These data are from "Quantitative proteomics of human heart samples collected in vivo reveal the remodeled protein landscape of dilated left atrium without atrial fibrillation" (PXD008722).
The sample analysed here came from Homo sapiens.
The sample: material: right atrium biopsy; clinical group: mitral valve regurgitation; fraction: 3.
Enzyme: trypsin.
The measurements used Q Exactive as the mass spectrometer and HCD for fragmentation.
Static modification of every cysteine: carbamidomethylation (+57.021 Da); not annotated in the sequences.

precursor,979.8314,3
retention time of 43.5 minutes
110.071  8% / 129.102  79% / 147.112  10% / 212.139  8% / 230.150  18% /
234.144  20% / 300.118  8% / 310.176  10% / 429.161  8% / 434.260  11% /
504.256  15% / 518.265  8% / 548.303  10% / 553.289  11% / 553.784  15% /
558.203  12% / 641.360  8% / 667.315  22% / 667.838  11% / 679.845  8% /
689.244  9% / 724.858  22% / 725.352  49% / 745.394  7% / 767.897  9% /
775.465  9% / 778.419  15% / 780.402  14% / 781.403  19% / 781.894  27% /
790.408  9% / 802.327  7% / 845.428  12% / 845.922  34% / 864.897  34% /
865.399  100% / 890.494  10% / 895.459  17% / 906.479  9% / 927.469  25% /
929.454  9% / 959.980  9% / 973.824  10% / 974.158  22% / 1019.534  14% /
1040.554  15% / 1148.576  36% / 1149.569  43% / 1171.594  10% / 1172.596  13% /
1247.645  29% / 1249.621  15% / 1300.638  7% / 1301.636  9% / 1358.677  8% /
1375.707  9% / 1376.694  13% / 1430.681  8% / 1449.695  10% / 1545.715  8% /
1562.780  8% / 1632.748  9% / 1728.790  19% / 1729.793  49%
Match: KALQEAHQQ(deam)ALDDLQVEEDKVNSLSK (90%) or KALQEAHQ(deam)QALDDLQVEEDKVNSLSK (5%)
Mods: deamidation on Q9 | Elemental formula: C124H205N35O47 | Precursor error: -0.1 ppm | Organism: Homo sapiens | Measured neutral mass: 2936.472 Da
Labelled peaks for the first candidate:
  110.071 imm(H)
  129.102 y1-H2O+
  147.112 y1+
  212.139 b4-H2O++
  234.144 y2+
  434.260 y4+
  518.265 b9++
  548.303 y5+
  553.784 b10++
  641.360 b6+
  667.838 b12++
  679.845 y12-NH3++
  725.352 b13++
  775.465 y7+
  778.419 b7+
  781.894 b14++
  845.922 b15++
  890.494 y8+
  895.459 b16++
  906.479 b8+
  959.980 b17++
  973.824 precursor-H2O+++
  974.158 precursor-NH3+++
  1019.534 y9+
  1148.576 y10+
  1247.645 y11+
  1358.677 y12-NH3+
  1375.707 y12+
  1449.695 b13+
  1562.780 b14+